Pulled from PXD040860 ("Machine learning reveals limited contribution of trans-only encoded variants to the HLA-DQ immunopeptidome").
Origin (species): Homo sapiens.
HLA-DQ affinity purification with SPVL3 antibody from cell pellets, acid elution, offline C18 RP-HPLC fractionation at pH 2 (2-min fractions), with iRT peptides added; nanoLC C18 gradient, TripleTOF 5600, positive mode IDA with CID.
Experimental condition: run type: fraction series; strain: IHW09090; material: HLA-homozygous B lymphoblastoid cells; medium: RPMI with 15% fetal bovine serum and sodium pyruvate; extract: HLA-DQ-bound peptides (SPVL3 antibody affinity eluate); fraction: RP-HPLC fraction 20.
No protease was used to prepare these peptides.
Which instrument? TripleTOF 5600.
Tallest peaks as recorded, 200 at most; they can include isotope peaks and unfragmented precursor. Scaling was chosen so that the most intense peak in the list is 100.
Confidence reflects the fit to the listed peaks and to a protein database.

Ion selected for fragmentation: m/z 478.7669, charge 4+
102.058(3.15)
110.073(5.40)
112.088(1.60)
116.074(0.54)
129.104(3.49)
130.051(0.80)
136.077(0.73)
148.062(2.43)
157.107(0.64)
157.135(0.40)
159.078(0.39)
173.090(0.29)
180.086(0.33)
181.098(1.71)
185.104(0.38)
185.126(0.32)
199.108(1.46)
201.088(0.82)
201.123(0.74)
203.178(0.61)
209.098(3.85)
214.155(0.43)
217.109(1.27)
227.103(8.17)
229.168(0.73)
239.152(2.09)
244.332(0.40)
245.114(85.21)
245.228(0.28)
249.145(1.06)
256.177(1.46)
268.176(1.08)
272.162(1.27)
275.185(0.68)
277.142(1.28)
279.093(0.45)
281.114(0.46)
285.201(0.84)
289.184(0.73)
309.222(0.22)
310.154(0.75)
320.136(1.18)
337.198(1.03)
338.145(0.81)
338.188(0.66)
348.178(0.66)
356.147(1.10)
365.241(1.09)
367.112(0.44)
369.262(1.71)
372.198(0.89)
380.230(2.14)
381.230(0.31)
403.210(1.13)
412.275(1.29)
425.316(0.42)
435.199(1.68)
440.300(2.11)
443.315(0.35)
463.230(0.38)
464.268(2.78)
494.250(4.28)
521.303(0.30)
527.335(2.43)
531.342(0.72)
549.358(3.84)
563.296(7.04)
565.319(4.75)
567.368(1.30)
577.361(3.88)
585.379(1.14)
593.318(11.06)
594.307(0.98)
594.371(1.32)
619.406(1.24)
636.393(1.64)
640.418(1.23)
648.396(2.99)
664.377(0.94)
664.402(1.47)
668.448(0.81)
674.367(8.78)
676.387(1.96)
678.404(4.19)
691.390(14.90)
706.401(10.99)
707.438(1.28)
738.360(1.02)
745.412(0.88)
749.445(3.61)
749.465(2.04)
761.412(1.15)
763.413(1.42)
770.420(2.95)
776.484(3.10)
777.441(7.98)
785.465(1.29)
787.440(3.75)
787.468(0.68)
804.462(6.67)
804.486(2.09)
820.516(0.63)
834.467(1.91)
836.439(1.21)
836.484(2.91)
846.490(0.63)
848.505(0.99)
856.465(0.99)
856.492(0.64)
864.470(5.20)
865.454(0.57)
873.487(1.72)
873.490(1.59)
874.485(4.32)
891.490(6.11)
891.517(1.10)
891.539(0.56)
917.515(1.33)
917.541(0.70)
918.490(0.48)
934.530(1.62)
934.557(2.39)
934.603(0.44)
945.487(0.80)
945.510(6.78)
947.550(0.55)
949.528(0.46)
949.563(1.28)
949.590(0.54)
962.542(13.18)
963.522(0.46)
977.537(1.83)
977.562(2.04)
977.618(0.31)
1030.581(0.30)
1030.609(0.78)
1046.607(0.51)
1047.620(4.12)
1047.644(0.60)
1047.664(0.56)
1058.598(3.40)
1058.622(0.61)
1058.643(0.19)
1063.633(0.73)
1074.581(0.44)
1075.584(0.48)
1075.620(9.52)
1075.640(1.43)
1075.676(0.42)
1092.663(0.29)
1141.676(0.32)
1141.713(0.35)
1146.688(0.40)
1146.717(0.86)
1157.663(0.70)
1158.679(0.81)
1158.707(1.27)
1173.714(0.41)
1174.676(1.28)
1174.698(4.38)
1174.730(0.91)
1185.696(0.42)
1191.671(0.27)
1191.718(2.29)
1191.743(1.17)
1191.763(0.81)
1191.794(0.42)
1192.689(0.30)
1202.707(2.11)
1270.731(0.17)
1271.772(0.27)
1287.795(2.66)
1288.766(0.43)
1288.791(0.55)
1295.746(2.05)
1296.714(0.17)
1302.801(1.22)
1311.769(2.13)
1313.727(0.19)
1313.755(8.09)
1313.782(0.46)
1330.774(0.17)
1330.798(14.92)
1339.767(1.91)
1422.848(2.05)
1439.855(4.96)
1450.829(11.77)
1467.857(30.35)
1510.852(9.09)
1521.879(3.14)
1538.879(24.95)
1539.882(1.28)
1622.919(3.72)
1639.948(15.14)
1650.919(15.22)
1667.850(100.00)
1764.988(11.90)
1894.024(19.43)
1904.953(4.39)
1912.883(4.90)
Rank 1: KKRYDLSALVRHAEPE
ID confidence: 99%
Calculated mass: 1911.0326 Da; Precursor mass error: +3.1 ppm; Bond coverage: 12 of 15; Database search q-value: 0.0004; Protein: Cation-independent mannose-6-phosphate receptor (IGF2R, P11717); Location: 481-496; Protein's organism: Homo sapiens; Neutral mass: 1911.038 Da
Peak annotations:
148.062	y1+
245.114	y2+
738.360	y6+
129.104	b2++
691.390	b5+
804.462	b6+
891.490	b7+
962.542	b8+
1075.620	b9+
1174.698	b10+
1330.798	b11+
1467.857	b12+
1538.879	b13+
834.467	b14++
1764.988	b15+
130.051	y1-H2O+
227.103	y2-H2O+
356.147	y3-H2O+
674.367	b5-NH3+
337.198	b5-H2O++
787.440	b6-NH3+
873.490	b7-H2O+
874.485	b7-NH3+
945.510	b8-NH3+
1058.598	b9-NH3+
1157.663	b10-NH3+
1313.755	b11-NH3+
1450.829	b12-NH3+
1521.879	b13-NH3+
1650.919	b14-NH3+
776.484	a6+
1302.801	a11+
1439.855	a12+
159.078	internal-SA
201.088	internal-AE
201.123	internal-LS
256.177	internal-VR
272.162	internal-LSA
320.136	internal-HAE-H2O
338.145	internal-HAE
369.262	internal-LVR
435.199	internal-RYD
440.300	internal-ALVR
494.250	internal-RHAE
563.296	internal-KRYD
110.073	Imm-H
112.088	Imm-R-NH3
136.077	Imm-Y
1539.882	b13+ isotope